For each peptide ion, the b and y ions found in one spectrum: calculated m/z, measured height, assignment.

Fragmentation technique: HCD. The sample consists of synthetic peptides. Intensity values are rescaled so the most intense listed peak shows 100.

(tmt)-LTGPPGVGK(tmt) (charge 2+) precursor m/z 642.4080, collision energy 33
343.254 [100] "b1", 343.724 [3] "y5++", 376.276 [21] "y1", 392.250 [44] "y6++", 420.761 [4] "y7++", 433.297 [46] "y2"
444.302 [74] "b2", 471.285 [3] "y8++", 501.323 [80] "b3", 532.366 [9] "y3", 589.387 [12] "y4", 598.376 [14] "b4"
686.440 [46] "y5", 752.450 [9] "b6", 783.493 [75] "y6", 840.514 [75] "y7", 851.519 [22] "b7", 908.540 [6] "b8"
941.562 [86] "y8"

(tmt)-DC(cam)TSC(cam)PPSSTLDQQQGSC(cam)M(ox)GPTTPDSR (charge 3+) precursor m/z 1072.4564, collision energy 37
175.119 [9] "y1", 262.151 [100] "y2", 345.197 [7] "b1", 377.178 [3] "y3", 474.231 [60] "y4", 505.228 [7] "b2"
575.278 [16] "y5", 606.275 [11] "b3", 693.307 [21] "b4", 773.379 [14] "y7", 830.400 [23] "y8", 853.338 [72] "b5"
950.391 [5] "b6", 1134.476 [6] "b8", 1137.466 [2] "y10", 1221.508 [3] "b9", 1224.498 [2] "y11", 1281.520 [5] "y12"
1305.547 [3] "y24++", 1322.555 [3] "b10", 1435.640 [2] "b11", 1550.666 [3] "b12"

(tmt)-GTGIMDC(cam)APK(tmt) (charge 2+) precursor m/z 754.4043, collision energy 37
287.192 [13] "b1", 376.276 [23] "y1", 388.239 [12] "b2", 445.261 [26] "b3", 473.328 [100] "y2", 544.366 [11] "y3"
558.345 [28] "b4", 689.385 [16] "b5", 704.396 [32] "y4", 804.412 [59] "b6", 819.423 [13] "y5", 950.464 [15] "y6"
964.443 [29] "b7", 1035.480 [25] "b8", 1120.569 [6] "y8", 1132.533 [2] "b9", 1221.617 [2] "y9"

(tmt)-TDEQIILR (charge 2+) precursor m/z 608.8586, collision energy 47
175.119 [100] "y1", 288.203 [16] "y2", 331.218 [12] "b1", 401.287 [9] "y3", 446.245 [55] "b2", 514.371 [5] "y4"
575.287 [54] "b3", 642.430 [9] "y5", 703.346 [73] "b4", 771.472 [14] "y6", 816.430 [11] "b5", 886.499 [3] "y7"
929.514 [1] "b6"

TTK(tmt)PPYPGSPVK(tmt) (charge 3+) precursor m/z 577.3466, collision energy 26
203.103 [1] "b2", 286.702 [24] "y3++", 329.210 [2] "b4++", 330.218 [7] "y4++", 376.276 [10] "y1", 377.737 [8] "b5++"
407.255 [100] "y6++", 459.268 [81] "b6++", 475.344 [5] "y2", 488.787 [1] "y7++", 507.795 [12] "b7++", 536.305 [10] "b8++"
537.313 [1] "y8++", 560.361 [37] "b3", 572.397 [51] "y3", 579.821 [46] "b9++", 585.840 [55] "y9++", 628.348 [1] "b10++"
659.429 [11] "y4", 716.450 [15] "y5", 764.469 [5] "y10++", 813.503 [72] "y6", 917.529 [59] "b6", 976.567 [3] "y7"
1073.619 [1] "y8", 1158.636 [6] "b9"

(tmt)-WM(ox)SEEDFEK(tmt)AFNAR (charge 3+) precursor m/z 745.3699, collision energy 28
175.119 [11] "y1", 246.156 [2] "y2", 360.199 [1] "y3", 416.250 [8] "b1", 468.285 [18] "y6++", 507.267 [3] "y4"
532.806 [2] "y7++", 563.285 [4] "b2", 578.305 [3] "y5", 606.340 [100] "y8++", 663.854 [11] "y9++", 728.375 [11] "y10++"
779.360 [4] "b4", 792.896 [6] "y11++", 828.903 [7] "b9++", 836.412 [9] "y12++", 864.421 [9] "b10++", 908.402 [4] "b5"
909.930 [6] "y13++", 937.955 [3] "b11++", 994.977 [5] "b12++", 1023.429 [15] "b6", 1030.495 [7] "b13++"

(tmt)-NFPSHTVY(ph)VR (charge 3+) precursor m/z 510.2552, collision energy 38
175.119 [23] "y1", 274.187 [4] "y2", 344.213 [46] "b1", 406.716 [8] "b5++", 427.700 [10] "y6++", 457.240 [12] "b6++"
471.216 [2] "y7++", 491.282 [100] "b2", 517.217 [25] "y3", 519.742 [3] "y8++", 588.334 [7] "b3", 593.276 [2] "y9++"
616.285 [48] "y4", 628.289 [4] "b8++", 675.366 [67] "b4", 677.823 [3] "b9++", 717.333 [83] "y5", 812.425 [2] "b5"
854.392 [7] "y6", 941.424 [6] "y7", 1038.477 [2] "y8"

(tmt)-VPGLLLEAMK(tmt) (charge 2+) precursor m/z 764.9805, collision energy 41
329.239 [100] "b1", 376.276 [38] "y1", 426.291 [2] "b2", 483.313 [10] "b3", 507.316 [30] "y2", 578.353 [46] "y3"
596.397 [15] "b4", 600.865 [1] "y9++", 707.396 [33] "y4", 709.481 [12] "b5", 820.480 [25] "y5", 822.565 [5] "b6"
933.564 [12] "y6", 951.608 [6] "b7", 1022.645 [3] "b8", 1046.648 [4] "y7", 1103.670 [5] "y8", 1153.685 [1] "b9"
1200.722 [37] "y9"

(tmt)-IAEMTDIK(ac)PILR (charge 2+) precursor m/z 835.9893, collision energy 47
175.119 [100] "y1", 288.203 [17] "y2", 343.254 [86] "b1", 414.291 [47] "b2", 498.340 [39] "y4", 543.334 [63] "b3"
668.445 [15] "y5", 674.374 [23] "b4", 775.422 [10] "b5", 781.529 [64] "y6", 890.449 [98] "b6", 896.556 [4] "y7"
1003.533 [10] "b7", 1128.645 [9] "y9", 1328.724 [9] "y11"

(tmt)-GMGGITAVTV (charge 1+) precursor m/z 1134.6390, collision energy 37
219.134 [4] "y2", 287.192 [30] "b1", 418.232 [27] "b2", 475.254 [25] "b3", 532.275 [100] "b4", 645.359 [62] "b5"
746.407 [87] "b6", 817.444 [64] "b7", 916.512 [20] "b8", 1017.560 [5] "b9"

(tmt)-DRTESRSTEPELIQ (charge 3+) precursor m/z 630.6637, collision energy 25
147.076 [84] "y1", 260.160 [25] "y2", 345.197 [1] "b1", 366.198 [5] "b4++", 487.764 [1] "b6++", 599.340 [7] "y5"
646.326 [30] "b9++", 759.373 [35] "b11++", 773.397 [1] "y13++", 815.915 [95] "b12++", 872.457 [100] "b13++"

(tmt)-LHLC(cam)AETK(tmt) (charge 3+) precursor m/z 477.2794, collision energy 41
240.660 [21] "b2++", 297.202 [6] "b3++", 343.254 [55] "b1", 376.276 [26] "y1", 377.218 [6] "b4++", 477.323 [41] "y2"
480.313 [100] "b2", 593.397 [18] "b3", 606.366 [20] "y3", 677.403 [21] "y4", 753.428 [3] "b4", 824.465 [1] "b5"
837.434 [8] "y5"

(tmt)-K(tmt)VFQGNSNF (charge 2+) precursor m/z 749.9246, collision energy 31
166.086 [2] "y1", 280.129 [6] "y2", 367.161 [2] "y3", 481.315 [24] "b4++", 509.826 [13] "b5++", 538.226 [2] "y5"
566.848 [51] "b6++", 587.428 [18] "b1", 610.364 [50] "b7++", 666.284 [3] "y6", 667.385 [100] "b8++", 686.497 [14] "b2"
813.353 [2] "y7", 833.565 [13] "b3", 961.624 [13] "b4", 1018.645 [6] "b5", 1132.688 [11] "b6", 1219.720 [5] "b7"
1333.763 [1] "b8"

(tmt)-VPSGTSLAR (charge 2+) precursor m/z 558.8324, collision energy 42
175.119 [77] "y1", 246.156 [9] "y2", 329.239 [83] "b1", 359.240 [6] "y3", 394.717 [2] "y8++", 426.291 [1] "b2"
446.272 [4] "y4", 513.323 [3] "b3", 547.320 [2] "y5", 570.345 [7] "b4", 604.341 [6] "y6", 671.393 [9] "b5"
691.373 [12] "y7", 758.425 [23] "b6", 788.426 [100] "y8", 871.509 [4] "b7"